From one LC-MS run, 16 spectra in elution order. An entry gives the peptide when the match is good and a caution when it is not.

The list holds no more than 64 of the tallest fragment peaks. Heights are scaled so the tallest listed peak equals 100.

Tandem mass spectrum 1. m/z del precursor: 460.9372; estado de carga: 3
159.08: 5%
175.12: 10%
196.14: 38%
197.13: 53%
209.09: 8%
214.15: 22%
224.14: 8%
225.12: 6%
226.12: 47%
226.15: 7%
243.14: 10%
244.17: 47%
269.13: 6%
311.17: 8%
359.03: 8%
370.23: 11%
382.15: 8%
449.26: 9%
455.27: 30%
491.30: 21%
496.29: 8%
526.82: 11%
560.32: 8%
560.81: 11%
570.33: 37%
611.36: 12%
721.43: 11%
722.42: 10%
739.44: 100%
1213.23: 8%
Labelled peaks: 159.08 = int. SA, 214.15 = a2, 224.14 = b2-H2O, 225.12 = b2-NH3, 226.15 = y2-H2O, 243.14 = int. NK, 244.17 = y2, 311.17 = b3-H2O, 370.23 = y6++, 491.30 = y8++, 496.29 = b9-NH3++, 526.82 = y9++, 560.32 = b10-H2O++, 560.81 = b10-NH3++, 570.33 = y10++, 721.43 = y6-H2O, 722.42 = y6-NH3, 739.44 = y6
Interpretation: QLSANKPLREPK, 90%
Bonds covered: 5 of 11
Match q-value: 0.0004
Protein: C4-dicarboxylate-binding periplasmic protein DctP (dctP, Q9HU18)
Species: Pseudomonas aeruginosa
Stretches of unproven order: Q1-L2, N5-K6, P7-E10, P11-K12

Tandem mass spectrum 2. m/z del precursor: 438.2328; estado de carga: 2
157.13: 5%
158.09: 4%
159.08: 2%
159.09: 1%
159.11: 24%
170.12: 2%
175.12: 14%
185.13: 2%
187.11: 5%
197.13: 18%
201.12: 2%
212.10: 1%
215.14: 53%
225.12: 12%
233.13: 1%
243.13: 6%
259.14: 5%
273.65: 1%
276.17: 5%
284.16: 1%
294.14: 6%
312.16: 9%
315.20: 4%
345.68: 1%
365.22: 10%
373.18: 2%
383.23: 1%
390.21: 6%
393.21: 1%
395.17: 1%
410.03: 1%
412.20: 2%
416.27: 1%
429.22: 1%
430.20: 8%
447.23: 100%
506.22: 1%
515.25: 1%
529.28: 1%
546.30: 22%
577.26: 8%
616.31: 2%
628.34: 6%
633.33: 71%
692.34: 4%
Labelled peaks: 158.09 = y1-NH3, 159.11 = int. SV-CO, 175.12 = y1, 187.11 = int. SV, 201.12 = int. LS, 215.14 = a2, 225.12 = b2-H2O, 243.13 = b2, 259.14 = y2-NH3, 273.65 = y5++, 276.17 = y2, 312.16 = b3-H2O, 373.18 = y3-NH3, 390.21 = y3, 429.22 = prec-H2O++, 430.20 = y4-NH3, 447.23 = y4, 529.28 = y5-NH3, 546.30 = y5, 616.31 = y6-NH3, 633.33 = y6
Interpretation: ELSVGNTR, 99%
Bonds covered: 6 of 7
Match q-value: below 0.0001
Protein: Fimbrial assembly protein PilQ (pilQ, P34750)
Species: Pseudomonas aeruginosa
Stretches of unproven order: E1-L2

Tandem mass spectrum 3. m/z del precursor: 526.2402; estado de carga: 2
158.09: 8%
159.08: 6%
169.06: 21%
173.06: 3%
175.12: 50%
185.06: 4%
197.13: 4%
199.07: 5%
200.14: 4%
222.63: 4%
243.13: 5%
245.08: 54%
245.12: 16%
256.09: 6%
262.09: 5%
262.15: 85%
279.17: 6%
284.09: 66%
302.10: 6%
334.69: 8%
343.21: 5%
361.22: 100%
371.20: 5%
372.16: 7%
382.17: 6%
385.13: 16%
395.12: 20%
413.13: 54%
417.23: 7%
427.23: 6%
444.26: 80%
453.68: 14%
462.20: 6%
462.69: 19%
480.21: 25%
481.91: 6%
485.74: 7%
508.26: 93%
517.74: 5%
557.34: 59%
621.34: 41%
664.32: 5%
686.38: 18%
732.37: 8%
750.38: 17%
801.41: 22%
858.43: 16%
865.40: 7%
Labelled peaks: 158.09 = y1-NH3, 159.08 = a2, 169.06 = b2-H2O, 173.06 = int. GD, 175.12 = y1, 243.13 = int. EL, 245.08 = int. DE, 245.12 = y2-NH3, 262.15 = y2, 284.09 = b3-H2O, 302.10 = b3, 343.21 = y3-H2O, 361.22 = y3, 413.13 = b4-H2O, 444.26 = y4-CH4SO, 508.26 = y4, 557.34 = y5-CH4SO, 621.34 = y5, 686.38 = y6-CH4SO, 732.37 = y6-H2O, 750.38 = y6, 801.41 = y7-CH4SO, 858.43 = y8-CH4SO, 865.40 = y7
Interpretation: EGDELM(+15.99)VSR, 99%
Bonds covered: 7 of 8
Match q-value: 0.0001
Protein: Ferredoxin--NADP reductase (fpr, Q9HYK7)
Species: Pseudomonas aeruginosa
Stretches of unproven order: E1-G2

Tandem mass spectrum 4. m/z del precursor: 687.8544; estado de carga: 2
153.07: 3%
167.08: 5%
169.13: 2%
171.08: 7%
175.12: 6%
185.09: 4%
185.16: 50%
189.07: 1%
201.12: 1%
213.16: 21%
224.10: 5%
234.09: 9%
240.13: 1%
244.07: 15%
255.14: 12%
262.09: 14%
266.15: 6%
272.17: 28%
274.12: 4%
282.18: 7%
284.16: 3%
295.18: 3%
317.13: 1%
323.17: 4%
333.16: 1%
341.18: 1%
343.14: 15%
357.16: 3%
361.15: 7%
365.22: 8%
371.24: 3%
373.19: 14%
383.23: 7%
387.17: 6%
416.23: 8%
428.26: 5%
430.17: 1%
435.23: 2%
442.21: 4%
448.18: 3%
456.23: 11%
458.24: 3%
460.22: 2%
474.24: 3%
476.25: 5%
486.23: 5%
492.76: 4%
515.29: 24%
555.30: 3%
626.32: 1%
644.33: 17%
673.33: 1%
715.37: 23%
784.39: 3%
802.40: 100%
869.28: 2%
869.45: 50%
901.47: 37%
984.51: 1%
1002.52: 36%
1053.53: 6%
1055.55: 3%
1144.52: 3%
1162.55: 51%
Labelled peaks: 175.12 = y1, 185.16 = a2, 201.12 = int. TV, 213.16 = b2, 234.09 = int. C(+57.02)T-CO, 244.07 = int. C(+57.02)T-H2O, 255.14 = y2-NH3, 262.09 = int. C(+57.02)T, 272.17 = y2, 274.12 = int. IC(+57.02), 341.18 = int. SGVP, 343.14 = int. C(+57.02)TV-H2O, 361.15 = int. C(+57.02)TV, 371.24 = y3, 373.19 = b3, 428.26 = y4, 448.18 = int. C(+57.02)TVS, 456.23 = b4-H2O, 474.24 = b4, 492.76 = y10-H2O++, 515.29 = y5, 555.30 = b5-H2O, 626.32 = y6-H2O, 644.33 = y6, 715.37 = y7, 784.39 = y8-H2O, 802.40 = y8, 901.47 = y9, 984.51 = y10-H2O, 1002.52 = y10, 1162.55 = y11
Interpretation: VIC(+57.02)TVSAESGVPR, 99%
Bonds covered: 11 of 12
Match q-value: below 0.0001
Protein: Ribonuclease PH (rph, P50597)
Species: Pseudomonas aeruginosa
Stretches of unproven order: V1-I2

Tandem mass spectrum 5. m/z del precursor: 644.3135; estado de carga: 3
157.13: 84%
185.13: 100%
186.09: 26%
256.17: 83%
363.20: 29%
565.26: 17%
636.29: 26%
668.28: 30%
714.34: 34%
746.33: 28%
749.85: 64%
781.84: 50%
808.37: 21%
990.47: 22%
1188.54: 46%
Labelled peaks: 157.13 = a2, 185.13 = b2, 256.17 = b3, 363.20 = y3, 565.26 = y5, 636.29 = y13-CH4SO++, 668.28 = y13++, 746.33 = y15++, 749.85 = y16-CH4SO++, 781.84 = y16++, 808.37 = y8, 1188.54 = y12
Interpretation: ALAIAGVM(+15.99)GGEHSGVSDSTR, 90%
Bonds covered: 9 of 19
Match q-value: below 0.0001
Protein: Phenylalanine--tRNA ligase beta subunit (pheT, Q9I0A4)
Species: Pseudomonas aeruginosa
Stretches of unproven order: A1-L2, G6-V7, G9-H12, S13-V15, S16-D17, S18-R20

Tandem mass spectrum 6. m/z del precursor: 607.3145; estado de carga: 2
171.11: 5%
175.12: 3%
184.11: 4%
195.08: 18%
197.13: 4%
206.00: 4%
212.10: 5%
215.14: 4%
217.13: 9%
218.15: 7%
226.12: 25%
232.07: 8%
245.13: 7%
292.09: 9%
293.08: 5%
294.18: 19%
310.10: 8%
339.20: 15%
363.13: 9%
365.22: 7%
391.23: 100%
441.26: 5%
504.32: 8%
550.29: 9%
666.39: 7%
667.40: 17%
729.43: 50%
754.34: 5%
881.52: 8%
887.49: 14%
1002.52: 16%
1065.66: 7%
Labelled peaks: 184.11 = a2, 195.08 = b2-NH3, 212.10 = b2, 217.13 = int. PF-CO, 226.12 = int. PQ, 245.13 = int. PF, 294.18 = y2, 310.10 = b3-NH3, 339.20 = int. PQI, 365.22 = y6++, 391.23 = y3, 504.32 = y4, 550.29 = y10++, 729.43 = y6, 887.49 = y8, 1002.52 = y9
Interpretation: NPDGTPQIPFK, 99%
Bonds covered: 7 of 10
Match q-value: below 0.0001
Protein: Valine--tRNA ligase (valS, Q9HXH0)
Species: Pseudomonas aeruginosa
Stretches of unproven order: G4-T5, P6-Q7, F10-K11

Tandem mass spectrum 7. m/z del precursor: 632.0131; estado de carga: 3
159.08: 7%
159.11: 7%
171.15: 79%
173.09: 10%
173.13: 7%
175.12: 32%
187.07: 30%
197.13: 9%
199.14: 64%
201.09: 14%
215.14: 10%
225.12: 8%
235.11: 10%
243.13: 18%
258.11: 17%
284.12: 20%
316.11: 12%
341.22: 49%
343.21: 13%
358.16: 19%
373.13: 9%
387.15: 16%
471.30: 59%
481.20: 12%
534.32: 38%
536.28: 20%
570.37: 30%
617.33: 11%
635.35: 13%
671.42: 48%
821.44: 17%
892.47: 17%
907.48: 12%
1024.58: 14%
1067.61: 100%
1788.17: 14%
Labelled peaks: 159.08 = int. DA-CO, 171.15 = a2, 173.09 = int. AE-CO, 187.07 = int. DA, 197.13 = int. VP, 199.14 = b2, 201.09 = int. AE, 215.14 = int. IT, 225.12 = int. LE-H2O, 243.13 = int. LE, 258.11 = int. DAA, 284.12 = int. EPG, 316.11 = int. EDA, 358.16 = int. LED, 387.15 = int. EDAA, 471.30 = y4, 534.32 = y10++, 570.37 = y5, 671.42 = y6, 1067.61 = y10
Interpretation: VVLEDAAEPGEITVPARK, 90%
Bonds covered: 5 of 17
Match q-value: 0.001
Protein: Beta sliding clamp (dnaN, Q9I7C4)
Species: Pseudomonas aeruginosa
Stretches of unproven order: L3-E8, P9-I12, P15-K18

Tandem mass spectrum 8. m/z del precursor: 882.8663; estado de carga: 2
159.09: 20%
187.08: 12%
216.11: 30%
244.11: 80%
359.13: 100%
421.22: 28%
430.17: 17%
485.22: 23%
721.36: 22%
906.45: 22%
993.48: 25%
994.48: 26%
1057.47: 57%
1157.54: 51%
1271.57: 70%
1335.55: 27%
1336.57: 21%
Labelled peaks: 159.09 = imm W, 216.11 = a2, 244.11 = b2, 359.13 = b3, 421.22 = y3-CH4SO, 430.17 = b4, 485.22 = y3, 721.36 = y6-CH4SO, 993.48 = y9-CH4SO, 994.48 = y9-CH4SO isotope, 1057.47 = y9, 1271.57 = y11-CH4SO
Interpretation: GWDADYSNANSVYM(+15.99)R, 90%
Bonds covered: 5 of 14
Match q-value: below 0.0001
Protein: Tyrosine porin OpdT (opdT, Q9I0X7)
Species: Pseudomonas aeruginosa
Stretches of unproven order: G1-W2, D5-Y6, S7-V12, Y13-R15

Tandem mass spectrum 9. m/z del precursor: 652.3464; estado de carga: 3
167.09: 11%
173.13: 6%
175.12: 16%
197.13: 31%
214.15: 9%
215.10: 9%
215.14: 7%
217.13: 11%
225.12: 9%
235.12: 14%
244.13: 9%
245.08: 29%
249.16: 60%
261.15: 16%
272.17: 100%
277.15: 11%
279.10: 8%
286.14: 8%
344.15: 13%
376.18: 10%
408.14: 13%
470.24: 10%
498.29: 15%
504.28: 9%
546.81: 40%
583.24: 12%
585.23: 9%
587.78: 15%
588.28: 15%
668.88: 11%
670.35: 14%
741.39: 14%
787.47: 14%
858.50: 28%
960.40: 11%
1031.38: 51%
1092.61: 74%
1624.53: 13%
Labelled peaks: 175.12 = y1, 244.13 = int. AAT, 249.16 = a2, 277.15 = b2, 344.15 = int. DEV, 408.14 = int. YDE, 498.29 = y9++, 546.81 = y10++, 787.47 = y7, 858.50 = y8, 1092.61 = y10
Interpretation: IYDEVAATPHAELGLVTR, 90%
Bonds covered: 6 of 17
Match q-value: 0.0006
Protein: Probable aldehyde dehydrogenase (PA5312, Q9HTP2)
Species: Pseudomonas aeruginosa
Stretches of unproven order: I1-Y2, D3-T8, E12-T17

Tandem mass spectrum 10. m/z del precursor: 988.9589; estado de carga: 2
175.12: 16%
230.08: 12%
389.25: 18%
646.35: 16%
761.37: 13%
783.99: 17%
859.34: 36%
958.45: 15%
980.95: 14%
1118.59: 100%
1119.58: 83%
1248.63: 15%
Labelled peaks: 175.12 = y1, 230.08 = b2, 389.25 = y3, 646.35 = y6, 761.37 = y7, 859.34 = b7, 1118.59 = y10
Interpretation: DNQEDKEPLFDAADTLR, 90%
Bonds covered: 6 of 16
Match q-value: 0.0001
Protein: Argininosuccinate lyase (argH, P50987)
Species: Pseudomonas aeruginosa
Stretches of unproven order: D1-N2, Q3-E7, P8-F10, A12-D14, T15-L16

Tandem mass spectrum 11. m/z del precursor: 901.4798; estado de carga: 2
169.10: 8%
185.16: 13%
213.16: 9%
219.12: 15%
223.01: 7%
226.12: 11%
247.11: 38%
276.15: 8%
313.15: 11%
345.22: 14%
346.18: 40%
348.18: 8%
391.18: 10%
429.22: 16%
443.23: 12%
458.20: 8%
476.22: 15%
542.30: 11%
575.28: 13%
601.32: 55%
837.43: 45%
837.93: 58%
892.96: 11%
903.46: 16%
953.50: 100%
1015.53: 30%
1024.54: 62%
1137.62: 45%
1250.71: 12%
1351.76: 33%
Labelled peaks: 185.16 = a2, 213.16 = b2, 276.15 = y2, 391.18 = y3, 601.32 = y5, 892.96 = prec-NH3++, 1015.53 = y9
Interpretation: VLPAGSYVIATEPLDEK, 90%
Bonds covered: 5 of 16
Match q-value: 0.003
Protein: Probable oxidoreductase (PA5309, Q9HTP5)
Species: Pseudomonas aeruginosa
Stretches of unproven order: V1-L2, P3-V8, I9-E12, P13-L14, E16-K17

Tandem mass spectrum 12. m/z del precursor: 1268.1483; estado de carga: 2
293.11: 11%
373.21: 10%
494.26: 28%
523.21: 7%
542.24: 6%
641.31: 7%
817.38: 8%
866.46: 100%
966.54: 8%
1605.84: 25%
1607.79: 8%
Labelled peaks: 293.11 = b2, 373.21 = y3, 494.26 = int. PPEAV, 542.24 = int. PESEV, 641.31 = int. PESEVV, 817.38 = b6, 866.46 = y8, 1605.84 = y15
Interpretation: YEFYTLLPESEVVVPPEAVPEK, 60%

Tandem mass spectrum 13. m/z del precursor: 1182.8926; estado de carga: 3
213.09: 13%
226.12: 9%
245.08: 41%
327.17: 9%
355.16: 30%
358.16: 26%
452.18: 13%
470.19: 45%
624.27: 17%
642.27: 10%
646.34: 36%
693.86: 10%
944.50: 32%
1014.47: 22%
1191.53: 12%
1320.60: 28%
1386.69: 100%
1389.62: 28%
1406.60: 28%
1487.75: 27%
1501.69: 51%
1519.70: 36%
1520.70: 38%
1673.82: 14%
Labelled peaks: 213.09 = int. PD, 226.12 = int. PGA, 245.08 = b2, 355.16 = int. PGAE, 358.16 = b3, 470.19 = int. PGAED, 646.34 = y6, 693.86 = y13++, 944.50 = y9, 1014.47 = y20++, 1191.53 = b10, 1386.69 = y13, 1389.62 = b12-NH3, 1406.60 = b12, 1487.75 = y14, 1501.69 = b13-H2O, 1519.70 = b13, 1520.70 = b13 isotope, 1673.82 = y16
Interpretation: DELLGYEAHYQSLPGAEDATPDMVNAILEEGAK, 90%
Bonds covered: 10 of 32
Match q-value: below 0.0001
Protein: 3-methylmercaptopropionyl-CoA dehydrogenase (PA0506, Q9I612)
Species: Pseudomonas aeruginosa
Stretches of unproven order: D1-E2, L4-Y10, Q11-S12, P14-E17, D18-A19, P21-V24, N25-I27, L28-K33

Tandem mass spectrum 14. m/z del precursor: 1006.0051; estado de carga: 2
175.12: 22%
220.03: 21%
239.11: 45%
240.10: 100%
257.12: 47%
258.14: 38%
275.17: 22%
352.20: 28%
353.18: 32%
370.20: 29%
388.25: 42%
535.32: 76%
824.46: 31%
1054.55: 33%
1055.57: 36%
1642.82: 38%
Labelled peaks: 239.11 = b2-H2O, 240.10 = b2-NH3, 257.12 = b2, 258.14 = y2-NH3, 275.17 = y2, 352.20 = b3-H2O, 353.18 = b3-NH3, 388.25 = y3, 535.32 = y4, 824.46 = y7, 1054.55 = y9
Interpretation: QQLTDEELTEAFAFLQK, 90%
Bonds covered: 6 of 16
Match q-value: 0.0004
Protein: Peptidyl-prolyl cis-trans isomerase (PA3262, Q9HYX8)
Species: Pseudomonas aeruginosa
Stretches of unproven order: L3-L8, T9-E10, A11-A13, Q16-K17

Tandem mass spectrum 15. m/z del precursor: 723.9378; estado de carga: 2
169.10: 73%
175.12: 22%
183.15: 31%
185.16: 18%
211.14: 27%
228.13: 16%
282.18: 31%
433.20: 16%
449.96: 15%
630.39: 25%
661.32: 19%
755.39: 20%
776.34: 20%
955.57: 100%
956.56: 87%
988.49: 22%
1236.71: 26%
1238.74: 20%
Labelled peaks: 175.12 = y1, 183.15 = a2, 211.14 = b2, 282.18 = int. LPA, 630.39 = y6, 955.57 = y9
Interpretation: PLPALPLDALLTGR, 90%
Bonds covered: 4 of 13
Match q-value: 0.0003
Protein: MOSC domain-containing protein (PA2229, Q9I1P0)
Species: Pseudomonas aeruginosa
Stretches of unproven order: P1-L2, P3-L5, P6-D8, A9-G13

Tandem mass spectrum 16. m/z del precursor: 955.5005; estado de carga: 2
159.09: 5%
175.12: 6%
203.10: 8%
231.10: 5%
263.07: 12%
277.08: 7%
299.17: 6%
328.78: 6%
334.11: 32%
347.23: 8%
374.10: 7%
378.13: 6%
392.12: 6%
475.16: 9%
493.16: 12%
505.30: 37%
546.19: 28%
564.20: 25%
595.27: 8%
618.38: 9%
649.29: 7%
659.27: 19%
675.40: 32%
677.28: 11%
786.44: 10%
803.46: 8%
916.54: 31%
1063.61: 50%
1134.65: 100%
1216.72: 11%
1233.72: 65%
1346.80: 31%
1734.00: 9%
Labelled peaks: 203.10 = a2, 231.10 = b2, 263.07 = int. M(+15.99)D, 277.08 = int. EM(+15.99), 299.17 = int. LQG, 334.11 = int. M(+15.99)DA, 347.23 = y3, 378.13 = b3, 493.16 = b4, 505.30 = y5, 546.19 = b5-H2O, 564.20 = b5, 618.38 = y6, 649.29 = a6, 659.27 = b6-H2O, 675.40 = y7, 677.28 = b6, 786.44 = y8-NH3, 803.46 = y8, 916.54 = y9, 1063.61 = y10, 1134.65 = y11, 1233.72 = y12, 1346.80 = y13
Interpretation: TEM(+15.99)DALVAFLQGLGTSIK, 99%
Bonds covered: 13 of 17
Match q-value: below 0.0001
Protein: Cytochrome c oxidase, cbb3-type, CcoO subunit (ccoO1, Q9I3G4)
Species: Pseudomonas aeruginosa
Stretches of unproven order: T1-E2, G14-T15, S16-K18

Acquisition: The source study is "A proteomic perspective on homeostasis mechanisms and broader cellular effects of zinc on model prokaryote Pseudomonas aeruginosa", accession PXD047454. The sample material stems from Pseudomonas aeruginosa PAO1. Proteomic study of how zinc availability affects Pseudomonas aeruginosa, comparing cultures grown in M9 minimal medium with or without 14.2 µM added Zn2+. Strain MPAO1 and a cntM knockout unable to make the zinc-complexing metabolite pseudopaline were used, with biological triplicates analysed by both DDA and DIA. Cell pellets lysed in HEPES/SDS, benzonase, DTT/iodoacetamide, magnetic bead (SP3-like) clean-up, trypsin digestion; C18 nanoLC 240-min gradient on Q Exactive, DDA top10 and DIA 24 m/z windows. The sample: material: cells; medium: M9 minimal medium; time: 16 h (mid-log phase). Proteolysis: trypsin. The instrument in this experiment was Q Exactive.